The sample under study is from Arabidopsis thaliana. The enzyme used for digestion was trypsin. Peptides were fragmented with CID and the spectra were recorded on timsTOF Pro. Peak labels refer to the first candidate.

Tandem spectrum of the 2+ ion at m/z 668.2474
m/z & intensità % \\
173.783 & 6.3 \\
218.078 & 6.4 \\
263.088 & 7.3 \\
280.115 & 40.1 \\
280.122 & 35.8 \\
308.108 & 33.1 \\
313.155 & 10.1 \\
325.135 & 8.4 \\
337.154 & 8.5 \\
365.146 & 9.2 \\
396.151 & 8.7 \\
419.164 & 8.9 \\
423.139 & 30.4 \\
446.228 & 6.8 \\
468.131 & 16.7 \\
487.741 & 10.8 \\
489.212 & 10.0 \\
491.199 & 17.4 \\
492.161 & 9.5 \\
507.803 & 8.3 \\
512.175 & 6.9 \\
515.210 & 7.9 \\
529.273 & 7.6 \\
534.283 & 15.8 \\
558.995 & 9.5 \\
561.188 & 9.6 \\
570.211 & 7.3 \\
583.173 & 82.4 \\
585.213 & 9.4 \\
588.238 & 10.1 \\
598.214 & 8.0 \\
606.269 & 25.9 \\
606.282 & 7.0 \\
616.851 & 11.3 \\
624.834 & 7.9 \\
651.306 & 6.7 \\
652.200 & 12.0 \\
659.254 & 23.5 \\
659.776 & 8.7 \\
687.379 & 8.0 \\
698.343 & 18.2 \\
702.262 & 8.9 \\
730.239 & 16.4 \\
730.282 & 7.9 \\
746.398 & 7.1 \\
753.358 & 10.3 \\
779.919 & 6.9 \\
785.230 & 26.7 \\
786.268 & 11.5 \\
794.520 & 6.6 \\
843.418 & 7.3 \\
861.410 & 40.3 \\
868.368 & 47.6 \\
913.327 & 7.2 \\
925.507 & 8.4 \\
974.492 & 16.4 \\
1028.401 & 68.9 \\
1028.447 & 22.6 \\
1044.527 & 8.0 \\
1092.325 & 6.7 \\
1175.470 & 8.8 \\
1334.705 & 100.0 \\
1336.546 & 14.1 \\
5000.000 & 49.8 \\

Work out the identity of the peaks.
446.228 is y_4, 606.269 is y_5, 868.368 is y_7, 1028.401 is y_8, 1175.470 is y_9, 588.238 is y_9^2, 308.108 is b_2, 468.131 is b_3, 583.173 is b_4, 730.239 is b_5, 1092.325 is b_8, 280.115 is a_2, 659.254 is p-18^2, 423.139 is internal-FC(cam)D, 491.199 is internal-C(cam)SDK

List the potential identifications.
* C(cam)FC(cam)DFC(cam)SDKP: confident, 99%